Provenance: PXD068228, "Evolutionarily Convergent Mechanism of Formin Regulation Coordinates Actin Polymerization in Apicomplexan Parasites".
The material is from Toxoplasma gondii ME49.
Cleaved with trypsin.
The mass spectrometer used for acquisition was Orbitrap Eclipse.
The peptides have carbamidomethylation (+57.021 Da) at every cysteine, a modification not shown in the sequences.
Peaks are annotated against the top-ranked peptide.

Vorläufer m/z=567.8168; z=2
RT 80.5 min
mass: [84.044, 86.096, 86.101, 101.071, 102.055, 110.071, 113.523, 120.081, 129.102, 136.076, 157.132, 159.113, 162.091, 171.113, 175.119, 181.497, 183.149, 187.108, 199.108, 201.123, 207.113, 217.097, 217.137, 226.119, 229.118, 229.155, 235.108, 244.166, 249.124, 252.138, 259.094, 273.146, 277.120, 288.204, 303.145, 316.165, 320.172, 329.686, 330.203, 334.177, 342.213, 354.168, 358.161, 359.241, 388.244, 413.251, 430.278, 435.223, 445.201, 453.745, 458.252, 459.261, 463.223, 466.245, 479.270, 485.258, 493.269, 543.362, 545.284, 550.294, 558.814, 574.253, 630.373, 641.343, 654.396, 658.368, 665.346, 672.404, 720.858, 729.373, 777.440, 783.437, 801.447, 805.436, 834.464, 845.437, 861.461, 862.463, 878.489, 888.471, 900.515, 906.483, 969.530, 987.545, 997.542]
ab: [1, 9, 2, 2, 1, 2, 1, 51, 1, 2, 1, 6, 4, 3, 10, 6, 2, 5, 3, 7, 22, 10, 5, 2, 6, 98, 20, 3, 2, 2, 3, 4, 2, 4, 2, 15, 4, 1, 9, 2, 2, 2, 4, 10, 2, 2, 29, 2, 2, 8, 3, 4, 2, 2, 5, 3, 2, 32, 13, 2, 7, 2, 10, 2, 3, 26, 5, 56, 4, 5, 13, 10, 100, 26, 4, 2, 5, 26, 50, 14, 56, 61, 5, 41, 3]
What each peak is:
175.119  y1 +R
288.204  y2 +L
359.241  y3 +A
430.278  y4 +A
543.362  y5 +I
672.404  y6 +E
801.447  y7 +E
900.515  y8 +V
987.545  y9 +S
235.108  b2 +FS
334.177  b3 +V
463.223  b4 +E
342.213  y3-NH3
413.251  y4-NH3
654.396  y6-H2O
783.437  y7-H2O
969.530  y9-H2O
217.097  b2-H2O
316.165  b3-H2O
574.253  b5-H2O
207.113  a2
435.223  a4
159.113  int(SV-CO)
187.108  int(SV)
201.123  int(VE-CO)
229.118  int(VE)
259.094  int(EE)
358.161  int(VEE)
84.044  imm E-H2O
86.096  imm L/I
102.055  imm E
120.081  imm F
Likeliest peptide: FSVEEIAALR
Estimated confidence: high
Also possible: n/a
Modified residues: none | Formula: C51H83N13O16 | Calculated mass: 1133.6081 Da | Precursor error: +9.7 ppm | Matched intensity: 53% | Measured neutral mass: 1133.619 Da | Residues the ladder does not order: none
Looks chimeric with: RYPQLFTPL [z=2] - y2 229.155, b2 320.172, y3 330.203, b4 545.284, b5 658.368, b6 805.436, b7 906.483